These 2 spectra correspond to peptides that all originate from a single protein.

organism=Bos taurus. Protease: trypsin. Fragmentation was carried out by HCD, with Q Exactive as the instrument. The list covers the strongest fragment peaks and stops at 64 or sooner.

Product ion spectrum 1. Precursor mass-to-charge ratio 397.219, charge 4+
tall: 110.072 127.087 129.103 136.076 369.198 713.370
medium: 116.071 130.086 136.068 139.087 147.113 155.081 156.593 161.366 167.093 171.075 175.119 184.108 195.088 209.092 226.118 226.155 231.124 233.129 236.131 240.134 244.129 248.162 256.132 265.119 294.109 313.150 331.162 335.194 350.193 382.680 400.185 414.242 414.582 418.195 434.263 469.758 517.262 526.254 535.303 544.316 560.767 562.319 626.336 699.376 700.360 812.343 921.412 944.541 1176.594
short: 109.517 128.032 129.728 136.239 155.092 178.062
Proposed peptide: DKSSVLEKHQVSTK (confidence 99%)
Interpreted peaks: 110.072 H immonium, 116.071 y_2-NH3 2+, 129.103 y_1-H2O, 130.086 y_1-NH3, 147.113 y_1, 226.118 b_2-H2O, 244.129 b_2, 248.162 y_2, 313.150 b_3-H2O, 331.162 b_3, 335.194 y_3, 350.193 y_6 2+, 400.185 b_4-H2O, 414.242 y_7 2+, 418.195 b_4, 434.263 y_4, 469.758 y_8-H2O 2+, 517.262 b_5, 535.303 y_9 2+, 544.316 y_5-H2O, 562.319 y_5, 626.336 b_11 2+, 699.376 y_6

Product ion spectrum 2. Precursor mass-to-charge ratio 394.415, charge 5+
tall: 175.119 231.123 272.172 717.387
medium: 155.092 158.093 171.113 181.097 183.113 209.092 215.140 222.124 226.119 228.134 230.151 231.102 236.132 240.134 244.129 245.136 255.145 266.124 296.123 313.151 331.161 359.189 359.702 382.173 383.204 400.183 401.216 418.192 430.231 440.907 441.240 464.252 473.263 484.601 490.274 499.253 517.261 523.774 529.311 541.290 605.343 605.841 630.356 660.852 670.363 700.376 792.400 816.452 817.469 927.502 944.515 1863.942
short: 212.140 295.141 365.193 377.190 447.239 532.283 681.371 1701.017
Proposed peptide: DKSSVLEKHQVSTKEPR (confidence 99%)
Interpreted peaks: 158.093 y_1-NH3, 175.119 y_1, 212.140 internal TK-H2O, 226.119 b_2-H2O, 228.134 internal QV, 230.151 internal TK, 244.129 b_2, 255.145 y_2-NH3, 266.124 internal HQ, 272.172 y_2, 313.151 b_3-H2O, 331.161 b_3, 365.193 internal HQV, 383.204 y_3-H2O, 400.183 b_4-H2O, 401.216 y_3, 418.192 b_4, 464.252 y_8-NH3 2+, 484.601 y_12 3+, 499.253 b_5-H2O, 517.261 b_5, 529.311 y_4, 532.283 y_9-H2O 2+, 541.290 y_9 2+, 605.343 y_10 2+, 660.852 b_12-H2O 2+, 717.387 y_6, 816.452 y_7, 944.515 y_8

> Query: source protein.
Protein HP-20 homolog (Q2KIT0).

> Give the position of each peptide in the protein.
DKSSVLEKHQVSTK (134-147), DKSSVLEKHQVSTKEPR (134-150).

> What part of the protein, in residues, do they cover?
17 of 191 amino acid residues (9%).